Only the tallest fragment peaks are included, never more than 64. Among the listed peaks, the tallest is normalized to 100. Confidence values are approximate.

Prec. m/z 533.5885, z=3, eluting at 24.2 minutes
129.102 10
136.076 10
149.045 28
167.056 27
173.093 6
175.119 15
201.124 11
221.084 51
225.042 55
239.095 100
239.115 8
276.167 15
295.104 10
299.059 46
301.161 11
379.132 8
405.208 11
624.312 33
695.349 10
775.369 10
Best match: GSRPPEAENQQETR (0.99)
Modifications: none; Precursor error: -0.5 ppm; Share of listed intensity explained: 22%; Backbone bonds with an ion: 7 of 13; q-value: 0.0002; Measured neutral mass: 1597.744 Da
Matched peaks: 175.119: y(1), 276.167: y(2), 301.161: b(3), 405.208: y(3), 624.312: b(6), 695.349: b(7), 775.369: y(6)

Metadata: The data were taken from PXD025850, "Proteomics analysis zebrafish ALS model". The sample is from Danio rerio. The proteins had been digested by trypsin. Acquisition instrument: Q Exactive.